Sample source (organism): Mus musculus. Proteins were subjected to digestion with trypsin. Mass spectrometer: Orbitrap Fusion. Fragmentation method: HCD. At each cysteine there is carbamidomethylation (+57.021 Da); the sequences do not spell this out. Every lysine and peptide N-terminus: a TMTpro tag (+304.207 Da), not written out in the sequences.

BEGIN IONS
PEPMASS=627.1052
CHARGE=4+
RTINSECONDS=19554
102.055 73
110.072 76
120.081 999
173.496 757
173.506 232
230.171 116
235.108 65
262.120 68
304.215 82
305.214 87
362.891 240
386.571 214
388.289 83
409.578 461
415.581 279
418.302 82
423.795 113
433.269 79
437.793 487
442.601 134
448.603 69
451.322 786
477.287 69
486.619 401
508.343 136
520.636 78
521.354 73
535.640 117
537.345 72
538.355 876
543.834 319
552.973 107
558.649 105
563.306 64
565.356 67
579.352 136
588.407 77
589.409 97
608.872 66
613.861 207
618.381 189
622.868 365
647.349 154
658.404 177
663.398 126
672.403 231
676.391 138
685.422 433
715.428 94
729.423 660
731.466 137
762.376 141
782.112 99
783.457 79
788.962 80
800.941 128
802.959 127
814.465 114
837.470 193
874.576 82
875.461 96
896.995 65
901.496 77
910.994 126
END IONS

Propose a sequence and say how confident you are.
KHPDASVNFSEFSK, probability 99%

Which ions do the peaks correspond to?
102.055 (E immonium), 110.072 (H immonium), 120.081 (F immonium), 235.108 (internal FS), 262.120 (internal NF), 305.214 (whole tag), 362.891 (b4³⁺), 386.571 (b5³⁺), 415.581 (b6³⁺), 437.793 (b2²⁺), 448.603 (b7³⁺), 451.322 (y1), 486.619 (b8³⁺), 535.640 (b9³⁺), 538.355 (y2), 543.834 (b4²⁺), 579.352 (b5²⁺), 613.861 (b6-H2O²⁺), 622.868 (b6²⁺), 663.398 (b7-H2O²⁺), 672.403 (b7²⁺), 685.422 (y3), 729.423 (b8²⁺), 802.959 (b9²⁺), 814.465 (y4), 837.470 (b10-H2O²⁺), 874.576 (b2), 901.496 (y5), 910.994 (b11²⁺)

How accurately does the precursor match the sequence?
The calculated m/z is 627.1034, so the error is +2.9 ppm.

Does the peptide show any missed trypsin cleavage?
The chain stayed uncut after K1, which makes 1.